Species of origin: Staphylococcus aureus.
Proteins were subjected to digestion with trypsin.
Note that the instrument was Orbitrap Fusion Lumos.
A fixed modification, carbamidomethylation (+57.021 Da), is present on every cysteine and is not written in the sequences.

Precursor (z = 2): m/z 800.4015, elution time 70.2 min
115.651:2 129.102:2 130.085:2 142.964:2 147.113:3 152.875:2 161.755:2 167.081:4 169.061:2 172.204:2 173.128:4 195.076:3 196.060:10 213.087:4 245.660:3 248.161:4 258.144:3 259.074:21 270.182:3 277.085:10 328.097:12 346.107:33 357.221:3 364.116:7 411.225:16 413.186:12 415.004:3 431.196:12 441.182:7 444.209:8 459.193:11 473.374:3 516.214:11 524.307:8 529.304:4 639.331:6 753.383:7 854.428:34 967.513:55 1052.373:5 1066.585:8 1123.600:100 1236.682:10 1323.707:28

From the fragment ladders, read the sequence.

The precursor appears at m/z 800.4015 with charge 2+; its neutral mass is 1598.788 Da.

Stepping through the y ions from the C-terminus, beginning from water plus a proton (19.018):
y1 147.113: +128.095 = K
y2 248.161: +101.048 = T
y3 411.225: +163.064 = Y
y4 524.307: +113.082 = L/I
y5 639.331: +115.024 = D
y6 753.383: +114.052 = N
y7 854.428: +101.045 = T
y8 967.513: +113.085 = L/I
y9 1066.585: +99.072 = V
y10 1123.600: +57.015 = G
y11 1236.682: +113.082 = L/I
y12 1323.707: +87.025 = S
Last y ion to MH+: 276.09 = tentatively E + M(+15.99), order unknown

With a proton (1.007) as the starting point, the b ladder from the N-terminus reads:
b2 277.085: +276.078 = tentatively E + M(+15.99), order unknown
b3 364.116: +87.031 = S

What the steps support is {276.078}SLGVLTNDLYTK; they leave the rest open. Read L as L or I.

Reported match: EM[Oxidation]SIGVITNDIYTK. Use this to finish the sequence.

- EM[Oxidation]: calculated 276.078, observed 276.078
The whole peptide comes to 1598.786 Da, against 1598.788 measured.

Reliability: 99%
Fragment ions: y1-H2O 129.10 | y1-NH3 130.09 | y1 147.11 | b2-CH4SO 213.09 | y2 248.16 | int. SIG 258.14 | b2-H2O 259.07 | int. IGV 270.18 | b2 277.09 | b3-H2O 346.11 | b3 364.12 | y3 411.23 | int. ITND 444.21 | b4-H2O 459.19 | b5-H2O 516.21 | y4 524.31 | y5 639.33 | y6 753.38 | y7 854.43 | y8 967.51 | y9 1066.59 | y10 1123.60 | y11 1236.68 | y12 1323.71